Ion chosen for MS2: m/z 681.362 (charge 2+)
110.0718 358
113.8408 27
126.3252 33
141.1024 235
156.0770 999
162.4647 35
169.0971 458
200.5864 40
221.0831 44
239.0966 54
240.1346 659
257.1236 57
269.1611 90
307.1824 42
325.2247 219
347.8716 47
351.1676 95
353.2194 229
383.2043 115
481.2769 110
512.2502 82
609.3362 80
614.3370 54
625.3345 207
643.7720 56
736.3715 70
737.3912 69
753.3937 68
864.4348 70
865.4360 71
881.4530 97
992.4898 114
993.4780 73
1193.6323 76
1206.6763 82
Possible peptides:
1. PAALQQQLENIH - 99%
PTMs: none; Formula: C59H96N18O19; Calculated mass: 1360.7099 Da; Stretches of unproven order: P1-A2
Fragment assignments: 110.0718: imm(H); 141.1024: a2; 156.0770: y1; 169.0971: b2; 240.1346: b3; 257.1236: internal QQ; 269.1611: y2; 325.2247: a4; 353.2194: b4; 383.2043: y3; 481.2769: b5; 512.2502: y4; 609.3362: b6; 625.3345: y5; 736.3715: y6-NH3; 737.3912: b7; 753.3937: y6; 881.4530: y7; 992.4898: y8-NH3; 1193.6323: y10

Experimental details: The biological source of the sample is Homo sapiens. The fragmentation method was HCD.